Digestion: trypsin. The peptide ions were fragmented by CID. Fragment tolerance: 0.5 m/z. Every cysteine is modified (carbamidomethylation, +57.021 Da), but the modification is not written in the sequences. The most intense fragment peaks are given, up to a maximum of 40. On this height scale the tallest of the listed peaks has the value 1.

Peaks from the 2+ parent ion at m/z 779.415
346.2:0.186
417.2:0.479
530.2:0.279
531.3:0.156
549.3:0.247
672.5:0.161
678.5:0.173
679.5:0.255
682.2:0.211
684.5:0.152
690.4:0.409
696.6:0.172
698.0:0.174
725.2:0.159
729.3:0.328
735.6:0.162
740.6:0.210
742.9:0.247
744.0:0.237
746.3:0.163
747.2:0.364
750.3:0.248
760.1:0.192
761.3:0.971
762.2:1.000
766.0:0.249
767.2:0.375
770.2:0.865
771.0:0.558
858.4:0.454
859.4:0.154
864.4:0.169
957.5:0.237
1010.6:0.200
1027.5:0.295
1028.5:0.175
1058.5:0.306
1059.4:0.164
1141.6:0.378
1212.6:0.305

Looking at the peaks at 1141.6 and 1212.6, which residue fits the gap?
Measured gap 71.0 versus residue mass 71.0: a match to alanine (A).

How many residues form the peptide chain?
Number of residues: 15.

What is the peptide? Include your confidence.
1. SLEGLTVEQALAGNR: 0.99

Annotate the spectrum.
770.2: prec-H2O++ | 417.2: y4+ | 858.4: y8+ | 1141.6: b11+ | 729.3: y7+ | 1058.5: y10+ | 1212.6: b12+ | 530.2: y5+ | 679.5: y13++ | 957.5: y9+ or b9+ | 346.2: y3+ | 1028.5: b10+ | 1059.4: y10+ iso1 | 859.4: y8+ iso1

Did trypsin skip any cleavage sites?
Missed sites: 0.